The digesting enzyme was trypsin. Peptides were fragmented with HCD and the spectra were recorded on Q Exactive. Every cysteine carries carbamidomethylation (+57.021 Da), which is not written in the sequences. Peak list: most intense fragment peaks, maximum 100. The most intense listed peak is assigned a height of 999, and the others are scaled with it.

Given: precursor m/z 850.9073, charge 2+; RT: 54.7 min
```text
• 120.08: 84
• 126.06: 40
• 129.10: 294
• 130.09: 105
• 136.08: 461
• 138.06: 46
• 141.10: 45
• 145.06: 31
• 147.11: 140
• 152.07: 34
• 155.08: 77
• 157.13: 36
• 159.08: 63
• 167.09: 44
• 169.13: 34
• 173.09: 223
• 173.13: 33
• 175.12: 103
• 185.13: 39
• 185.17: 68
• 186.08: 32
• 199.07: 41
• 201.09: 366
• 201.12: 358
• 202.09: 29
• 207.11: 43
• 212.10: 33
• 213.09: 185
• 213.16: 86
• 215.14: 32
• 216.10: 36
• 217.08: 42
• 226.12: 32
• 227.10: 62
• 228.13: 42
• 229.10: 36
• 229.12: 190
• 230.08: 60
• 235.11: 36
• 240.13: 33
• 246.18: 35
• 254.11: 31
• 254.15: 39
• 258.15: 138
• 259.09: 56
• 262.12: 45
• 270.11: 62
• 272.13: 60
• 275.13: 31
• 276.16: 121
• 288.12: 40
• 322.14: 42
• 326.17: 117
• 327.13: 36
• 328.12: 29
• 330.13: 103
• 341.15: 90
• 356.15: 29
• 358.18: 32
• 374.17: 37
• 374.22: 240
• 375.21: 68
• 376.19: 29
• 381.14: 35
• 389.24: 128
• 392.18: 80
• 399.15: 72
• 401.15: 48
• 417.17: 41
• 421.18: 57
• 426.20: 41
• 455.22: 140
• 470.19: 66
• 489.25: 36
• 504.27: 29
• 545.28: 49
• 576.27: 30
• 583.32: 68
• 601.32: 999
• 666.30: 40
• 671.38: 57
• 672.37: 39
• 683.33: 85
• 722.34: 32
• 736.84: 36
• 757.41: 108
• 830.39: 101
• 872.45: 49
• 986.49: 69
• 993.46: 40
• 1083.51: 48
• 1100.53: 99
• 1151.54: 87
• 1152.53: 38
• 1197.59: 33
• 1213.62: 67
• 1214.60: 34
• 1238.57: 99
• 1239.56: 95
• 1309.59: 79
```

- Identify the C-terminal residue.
  K, that is, lysine.

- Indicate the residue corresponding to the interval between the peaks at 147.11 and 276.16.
  The interval measures 129.05 and matches glutamate (E), residue mass 129.04.

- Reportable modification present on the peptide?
  No, there is none to report.

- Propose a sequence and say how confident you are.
  AEESALNNDGVPDIEK, probability 99%

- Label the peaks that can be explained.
  129.10 = y1-H2O; 130.09 = y1-NH3; 147.11 = y1; 173.09 = a2; 201.09 = b2; 254.15 = internal GVP; 258.15 = y2-H2O; 270.11 = internal ESA-H2O; 272.13 = internal DGV; 276.16 = y2; 288.12 = internal ESA; 326.17 = internal PDI; 330.13 = b3; 389.24 = y3; 399.15 = b4-H2O; 401.15 = internal NNDG; 417.17 = b4; 455.22 = internal PDIE; 470.19 = b5-H2O; 504.27 = y4; 583.32 = y5-H2O; 601.32 = y5; 757.41 = y7; 872.45 = y8; 986.49 = y9; 1083.51 = y10-NH3; 1100.53 = y10; 1213.62 = y11